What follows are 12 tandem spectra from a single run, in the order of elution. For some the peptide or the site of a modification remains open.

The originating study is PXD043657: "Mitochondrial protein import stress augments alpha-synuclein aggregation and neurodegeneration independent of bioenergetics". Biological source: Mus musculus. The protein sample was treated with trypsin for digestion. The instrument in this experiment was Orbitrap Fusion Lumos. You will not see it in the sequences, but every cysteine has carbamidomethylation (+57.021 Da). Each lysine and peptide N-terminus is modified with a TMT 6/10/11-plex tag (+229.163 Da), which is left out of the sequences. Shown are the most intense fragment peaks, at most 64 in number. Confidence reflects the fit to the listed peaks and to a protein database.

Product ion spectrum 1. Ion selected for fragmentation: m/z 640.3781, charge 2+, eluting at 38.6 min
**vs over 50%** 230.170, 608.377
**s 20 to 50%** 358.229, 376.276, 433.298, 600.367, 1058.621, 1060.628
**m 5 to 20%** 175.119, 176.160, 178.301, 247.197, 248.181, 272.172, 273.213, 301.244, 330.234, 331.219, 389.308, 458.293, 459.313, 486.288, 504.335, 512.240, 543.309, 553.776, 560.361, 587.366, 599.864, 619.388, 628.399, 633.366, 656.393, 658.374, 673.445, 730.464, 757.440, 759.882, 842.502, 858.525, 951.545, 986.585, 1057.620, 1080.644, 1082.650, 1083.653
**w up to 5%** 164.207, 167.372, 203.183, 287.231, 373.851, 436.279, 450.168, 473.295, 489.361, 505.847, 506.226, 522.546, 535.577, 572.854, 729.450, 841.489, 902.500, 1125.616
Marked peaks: p-CH4SO^2 608.38 | cleaved tag 230.17 | b1 358.23 | y1 376.28 | a1 330.23 | y2-CH4SO 459.31 | y3-CH4SO 560.36 | b4 656.39 | b3 543.31 | a4 628.40 | b2 486.29 | y5-CH4SO 730.46 | b5 757.44 | y6-CH4SO 858.53 | y4-CH4SO 673.45 | a2 458.29 | a5 729.45
Rank 1: QQGITM(+15.99)K - confident
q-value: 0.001
Residues the ladder does not order: none

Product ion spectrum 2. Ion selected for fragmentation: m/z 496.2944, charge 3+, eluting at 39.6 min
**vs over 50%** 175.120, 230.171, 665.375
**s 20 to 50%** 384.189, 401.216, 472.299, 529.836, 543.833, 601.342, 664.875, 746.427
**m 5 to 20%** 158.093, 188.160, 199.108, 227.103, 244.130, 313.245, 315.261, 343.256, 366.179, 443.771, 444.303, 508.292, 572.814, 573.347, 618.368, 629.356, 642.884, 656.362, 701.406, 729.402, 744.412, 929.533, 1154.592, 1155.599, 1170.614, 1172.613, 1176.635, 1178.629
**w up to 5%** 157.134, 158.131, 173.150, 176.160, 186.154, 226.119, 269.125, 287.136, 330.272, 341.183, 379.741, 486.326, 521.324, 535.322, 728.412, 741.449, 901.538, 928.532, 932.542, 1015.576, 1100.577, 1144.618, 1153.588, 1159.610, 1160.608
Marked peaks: cleaved tag 230.17 | y1 175.12 | b5^2 543.83 | b2 472.30 | b3 601.34 | y3-NH3 384.19 | y3 401.22 | b4 729.40 | b1 343.26 | y7^2 572.81 | internal PE 227.10 | y5^2 443.77 | a1 315.26 | y6^2 508.29 | internal PE-CO 199.11 | y1-NH3 158.09 | a3 573.35 | a2 444.30 | a4 701.41 | internal EEQK 744.41 | y2-NH3 287.14 | y7 1144.62 | y4^2 379.74 | internal QK 486.33 | y4-NH3 741.45 | b5-NH3^2 535.32 | y6 1015.58
Rank 1: LEEQKPER - confident
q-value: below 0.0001
Residues the ladder does not order: P6-E7

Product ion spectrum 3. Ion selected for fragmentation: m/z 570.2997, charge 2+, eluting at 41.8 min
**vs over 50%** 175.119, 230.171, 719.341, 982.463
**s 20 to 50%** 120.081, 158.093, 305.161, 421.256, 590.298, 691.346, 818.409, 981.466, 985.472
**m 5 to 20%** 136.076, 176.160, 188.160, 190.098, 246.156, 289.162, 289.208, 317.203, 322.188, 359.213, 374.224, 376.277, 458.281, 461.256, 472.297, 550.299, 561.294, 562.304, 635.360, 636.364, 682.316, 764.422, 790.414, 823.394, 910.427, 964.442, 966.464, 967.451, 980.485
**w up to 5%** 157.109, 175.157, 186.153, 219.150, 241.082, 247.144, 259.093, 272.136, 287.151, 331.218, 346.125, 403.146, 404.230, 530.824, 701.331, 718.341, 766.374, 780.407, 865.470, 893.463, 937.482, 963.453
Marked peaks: b5 719.34 | y1 175.12 | cleaved tag 230.17 | b4 590.30 | immonium F 120.08 | b6 818.41 | a5 691.35 | y1-NH3 158.09 | y2-NH3 305.16 | y3 421.26 | y4 550.30 | a6 790.41 | y7 823.39 | y2 322.19 | a4 562.30 | b1 317.20 | b3 461.26 | p-H2O^2 561.29 | a1 289.21 | b2 374.22 | internal VF-CO 219.15 | y3-NH3 404.23 | y6 766.37 | internal EE-H2O 241.08 | internal GSEE 403.15 | y1-H2O 157.11 | internal EE 259.09 | internal SEE 346.13 | b5-H2O 701.33 | internal VF 247.14
Rank 1: SGSEEVFR - confident
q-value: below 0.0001
Residues the ladder does not order: none

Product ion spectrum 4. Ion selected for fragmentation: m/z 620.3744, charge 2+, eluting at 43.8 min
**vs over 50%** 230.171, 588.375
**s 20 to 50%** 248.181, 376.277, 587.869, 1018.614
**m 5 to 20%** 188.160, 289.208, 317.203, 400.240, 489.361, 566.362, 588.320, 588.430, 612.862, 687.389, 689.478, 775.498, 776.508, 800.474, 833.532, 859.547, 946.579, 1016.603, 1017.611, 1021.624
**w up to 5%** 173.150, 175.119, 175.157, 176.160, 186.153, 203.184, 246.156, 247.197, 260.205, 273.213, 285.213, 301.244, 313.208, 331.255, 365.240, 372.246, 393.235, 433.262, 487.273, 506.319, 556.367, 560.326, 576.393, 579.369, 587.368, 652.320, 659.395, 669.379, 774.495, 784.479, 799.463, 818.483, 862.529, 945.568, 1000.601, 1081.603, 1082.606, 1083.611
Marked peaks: p-CH4SO^2 588.38 | cleaved tag 230.17 | y1 376.28 | a1 289.21 | y2 489.36 | b5-CH4SO 687.39 | b4-CH4SO 588.32 | b1 317.20 | y5 776.51 | b6-CH4SO 800.47 | y4 689.48 | b2-CH4SO 400.24 | y3 588.43 | y6-CH4SO 859.55 | b3-CH4SO 487.27 | b4 652.32
Rank 1: SM(+15.99)STVIK - possible; alternatively SM(+15.99)STVLK - possible
I/L variants: identical fragment masses.

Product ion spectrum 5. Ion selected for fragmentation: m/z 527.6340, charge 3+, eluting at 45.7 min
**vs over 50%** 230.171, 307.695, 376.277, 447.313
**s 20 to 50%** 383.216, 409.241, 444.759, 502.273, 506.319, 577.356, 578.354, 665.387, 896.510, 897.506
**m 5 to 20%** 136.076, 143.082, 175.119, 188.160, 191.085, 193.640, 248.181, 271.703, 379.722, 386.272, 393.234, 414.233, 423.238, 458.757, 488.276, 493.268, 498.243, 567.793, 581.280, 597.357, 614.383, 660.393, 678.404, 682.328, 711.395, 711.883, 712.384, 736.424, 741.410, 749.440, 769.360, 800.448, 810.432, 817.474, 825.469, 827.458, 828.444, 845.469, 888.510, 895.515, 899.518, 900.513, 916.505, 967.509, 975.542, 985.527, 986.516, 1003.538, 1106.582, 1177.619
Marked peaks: y2 447.31 | cleaved tag 230.17 | b3^2 307.70 | y1 376.28 | y3 578.35 | y4 665.39 | b8^2 502.27 | b6^2 423.24 | b7^2 458.76 | b8-H2O^2 493.27 | b3-NH3 597.36 | b5-NH3 741.41 | b3 614.38 | b8 1003.54 | b6-NH3 828.44 | a7 888.51 | b6 845.47 | b6-H2O^2 414.23 | a8 975.54 | b8-H2O 985.53 | y8 967.51 | a6 817.47 | y5 736.42 | b1^2 193.64 | b5^2 379.72 | b8-NH3 986.52 | y10-H2O 1177.62 | b7 916.51 | b9^2 567.79 | b1 386.27 | b6-H2O 827.46
Rank 1: RLDSGSASMAK - confident
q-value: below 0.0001
Residues the ladder does not order: L2-D3, S4-G5
Likely interfering peptide: YLATASTM(+15.99)DHAR (3+), giving y1 175.12 | y3 383.22 | y4 498.24 | b2 506.32 | b3 577.36 | b4 678.40 | b5 749.44

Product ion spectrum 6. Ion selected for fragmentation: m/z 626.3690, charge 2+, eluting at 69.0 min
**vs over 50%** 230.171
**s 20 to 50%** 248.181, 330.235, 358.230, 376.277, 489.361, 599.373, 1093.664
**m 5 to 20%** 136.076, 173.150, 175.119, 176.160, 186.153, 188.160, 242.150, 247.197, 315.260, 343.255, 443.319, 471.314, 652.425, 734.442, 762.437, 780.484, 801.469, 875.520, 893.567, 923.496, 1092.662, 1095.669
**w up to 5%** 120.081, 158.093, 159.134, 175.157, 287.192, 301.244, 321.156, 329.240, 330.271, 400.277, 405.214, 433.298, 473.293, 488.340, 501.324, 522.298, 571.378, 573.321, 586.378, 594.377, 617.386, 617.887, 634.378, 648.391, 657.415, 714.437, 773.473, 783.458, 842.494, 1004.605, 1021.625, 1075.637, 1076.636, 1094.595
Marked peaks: cleaved tag 230.17 | y1 175.12 | immonium Y 136.08 | b7 801.47 | y9 923.50 | b1 329.24 | a1 301.24 | y2-NH3 321.16 | b4 586.38 | b6 714.44 | y1-NH3 158.09 | b3 473.29 | b5 657.42 | a7 773.47 | b7-H2O 783.46
Rank 1: VSGLAGSIYR - probable
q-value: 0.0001
Residues the ladder does not order: S2-G3, I8-Y9

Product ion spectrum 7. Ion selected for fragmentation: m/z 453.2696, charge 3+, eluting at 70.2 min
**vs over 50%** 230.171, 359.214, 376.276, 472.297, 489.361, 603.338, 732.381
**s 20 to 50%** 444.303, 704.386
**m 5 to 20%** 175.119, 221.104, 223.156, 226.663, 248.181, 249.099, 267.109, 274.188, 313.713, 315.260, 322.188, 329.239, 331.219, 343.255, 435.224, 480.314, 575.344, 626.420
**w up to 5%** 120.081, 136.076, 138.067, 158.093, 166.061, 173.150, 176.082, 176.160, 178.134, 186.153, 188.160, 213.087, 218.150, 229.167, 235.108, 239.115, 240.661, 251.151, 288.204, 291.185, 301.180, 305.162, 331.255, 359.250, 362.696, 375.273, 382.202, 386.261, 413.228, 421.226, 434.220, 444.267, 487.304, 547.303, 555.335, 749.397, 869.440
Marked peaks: y1 376.28 | b2 472.30 | b1 359.21 | y2 489.36 | b4 732.38 | b3 603.34 | cleaved tag 230.17 | a4 704.39 | a2 444.30 | a1 331.22 | internal HI-CO 223.16 | a3 575.34 | internal EH-H2O 249.10 | internal EH 267.11 | b5^2 435.22 | y3^2 313.71 | y3 626.42 | internal HI 251.15 | b5 869.44 | y1-NH3 359.25 | internal EH-CO 239.12
Rank 1: EIMEHIK - probable; alternatively ELMEHLK - unlikely
I/L variants: identical fragment masses.
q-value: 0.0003
Residues the ladder does not order: none

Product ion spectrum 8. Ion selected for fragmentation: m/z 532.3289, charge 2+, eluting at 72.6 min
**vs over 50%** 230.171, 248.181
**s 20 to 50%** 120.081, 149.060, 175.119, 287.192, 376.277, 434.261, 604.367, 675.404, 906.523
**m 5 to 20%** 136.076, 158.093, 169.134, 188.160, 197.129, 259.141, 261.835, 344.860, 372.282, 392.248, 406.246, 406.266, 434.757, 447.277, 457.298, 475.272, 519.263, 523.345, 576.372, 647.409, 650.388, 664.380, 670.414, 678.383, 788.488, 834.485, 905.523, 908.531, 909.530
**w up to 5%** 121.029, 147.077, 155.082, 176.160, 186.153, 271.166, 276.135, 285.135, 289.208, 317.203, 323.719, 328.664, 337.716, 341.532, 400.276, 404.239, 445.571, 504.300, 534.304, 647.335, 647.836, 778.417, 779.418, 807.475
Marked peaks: cleaved tag 230.17 | b5 675.40 | y1 175.12 | immonium F 120.08 | b4 604.37 | b1 287.19 | b3 457.30 | a5 647.41 | a4 576.37 | b6 788.49 | y2-NH3 259.14 | y6 664.38 | y1-NH3 158.09 | a2 372.28 | b2 400.28 | internal GFA 276.14
Rank 1: GIGFAITR - confident
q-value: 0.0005
Residues the ladder does not order: none

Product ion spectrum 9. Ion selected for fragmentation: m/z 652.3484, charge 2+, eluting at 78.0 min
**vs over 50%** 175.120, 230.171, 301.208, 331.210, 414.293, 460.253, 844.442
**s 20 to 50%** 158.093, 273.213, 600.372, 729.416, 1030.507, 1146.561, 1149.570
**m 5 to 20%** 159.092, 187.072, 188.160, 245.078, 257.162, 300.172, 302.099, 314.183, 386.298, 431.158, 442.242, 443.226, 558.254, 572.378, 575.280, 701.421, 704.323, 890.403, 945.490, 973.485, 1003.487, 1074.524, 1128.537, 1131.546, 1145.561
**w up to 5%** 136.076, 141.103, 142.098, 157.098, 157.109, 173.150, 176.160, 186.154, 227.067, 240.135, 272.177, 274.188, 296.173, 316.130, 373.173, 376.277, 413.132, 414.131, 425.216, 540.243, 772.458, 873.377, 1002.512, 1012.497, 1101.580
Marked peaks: y4 460.25 | y1 175.12 | cleaved tag 230.17 | b1 301.21 | b5 844.44 | y3 331.21 | b2 414.29 | a1 273.21 | y1-NH3 158.09 | b7 1030.51 | b3 600.37 | b4 729.42 | y5 575.28 | y7 890.40 | y8 1003.49 | a2 386.30 | y4-H2O 442.24 | immonium W 159.09 | b6 973.49 | y3-NH3 314.18 | a3 572.38 | y2-NH3 257.16 | y6 704.32 | internal ED 245.08 | internal DEG 302.10 | a6 945.49 | internal EG 187.07 | internal LW 300.17 | y4-NH3 443.23 | internal WED 431.16 | y5-NH3 558.25 | a4 701.42 | internal GV 157.10 | y2 274.19 | internal WE 316.13 | internal LW-CO 272.18 | internal ED-H2O 227.07 | y7-NH3 873.38 | a7 1002.51 | y1-H2O 157.11 | b7-H2O 1012.50
Rank 1: ALWEDEGVR - confident
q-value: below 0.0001
Residues the ladder does not order: none

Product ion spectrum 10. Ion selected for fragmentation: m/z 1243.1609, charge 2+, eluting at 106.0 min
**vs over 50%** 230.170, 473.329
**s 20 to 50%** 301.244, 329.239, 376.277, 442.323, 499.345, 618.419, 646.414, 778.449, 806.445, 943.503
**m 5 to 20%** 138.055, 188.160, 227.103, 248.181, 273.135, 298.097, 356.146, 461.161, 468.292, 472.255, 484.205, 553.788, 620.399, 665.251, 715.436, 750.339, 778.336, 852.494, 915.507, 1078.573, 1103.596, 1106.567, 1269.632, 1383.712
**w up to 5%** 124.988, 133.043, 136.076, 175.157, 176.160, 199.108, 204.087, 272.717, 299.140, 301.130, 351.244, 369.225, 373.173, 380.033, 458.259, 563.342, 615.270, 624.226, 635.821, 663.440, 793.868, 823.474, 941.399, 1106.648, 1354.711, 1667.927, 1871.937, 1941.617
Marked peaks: y2 473.33 | cleaved tag 230.17 | b5 806.45 | b6 943.50 | b1 329.24 | b3 499.35 | a1 301.24 | y1 376.28 | b4 646.41 | b2 442.32 | a4 618.42 | a5 778.45 | b7 1106.57 | b8 1269.63 | a6 915.51 | a7 1078.57 | y7 1103.60 | internal PE 227.10 | y3 620.40 | internal PEEQ 484.21 | internal PEE 356.15 | internal CH 298.10 | internal CHY 461.16 | internal HY-CO 273.14 | immonium C(cam) 133.04 | internal CHYY 624.23 | internal HY 301.13 | internal PE-CO 199.11 | immonium Y 136.08
Rank 1: VLGFCHYYLPEEQFPK - confident
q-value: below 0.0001
Residues the ladder does not order: P10-Q13

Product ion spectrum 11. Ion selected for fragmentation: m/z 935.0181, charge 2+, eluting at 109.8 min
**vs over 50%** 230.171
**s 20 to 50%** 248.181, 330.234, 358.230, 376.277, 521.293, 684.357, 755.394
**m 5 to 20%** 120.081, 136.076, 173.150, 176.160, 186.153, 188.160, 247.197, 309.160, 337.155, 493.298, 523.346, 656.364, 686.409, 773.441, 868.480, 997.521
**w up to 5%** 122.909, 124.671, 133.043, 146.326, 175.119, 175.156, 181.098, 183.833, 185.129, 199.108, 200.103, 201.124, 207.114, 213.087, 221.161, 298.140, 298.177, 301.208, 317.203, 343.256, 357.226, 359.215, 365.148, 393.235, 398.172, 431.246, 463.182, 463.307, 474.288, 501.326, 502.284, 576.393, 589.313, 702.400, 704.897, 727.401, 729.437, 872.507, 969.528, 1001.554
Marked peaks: cleaved tag 230.17 | b1 358.23 | y1 376.28 | b2 521.29 | a1 330.23 | b4 755.39 | b3 684.36 | immonium Y 136.08 | immonium F 120.08 | b6 997.52 | y2 523.35 | y4 773.44 | b5 868.48 | a2 493.30 | a3 656.36 | y3 686.41 | y5 872.51 | internal YYA 398.17 | y6 1001.55 | a6 969.53 | internal AL 185.13 | a4 727.40
Rank 1: QYYALEVSYFK - confident
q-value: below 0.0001
Residues the ladder does not order: none

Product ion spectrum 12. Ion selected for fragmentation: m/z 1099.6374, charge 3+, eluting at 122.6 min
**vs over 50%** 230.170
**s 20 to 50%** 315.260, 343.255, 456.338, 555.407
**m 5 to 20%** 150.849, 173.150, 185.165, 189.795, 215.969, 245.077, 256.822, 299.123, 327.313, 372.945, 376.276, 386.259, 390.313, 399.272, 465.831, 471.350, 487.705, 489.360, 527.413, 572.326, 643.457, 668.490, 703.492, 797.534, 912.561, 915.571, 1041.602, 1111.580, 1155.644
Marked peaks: cleaved tag 230.17 | b2 456.34 | b3 555.41 | b1 343.26 | a1 315.26 | y6 915.57 | y1 376.28 | y4 703.49 | b6 912.56 | b5 797.53 | b4 668.49 | y2 489.36 | b7 1041.60 | internal ED 245.08 | y2-H2O 471.35 | a3 527.41 | b8 1155.64
Rank 1: LLVLEDENANVDEVELKPDTLIK - confident
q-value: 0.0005
Residues the ladder does not order: A9-K17, P18-D19, T20-L21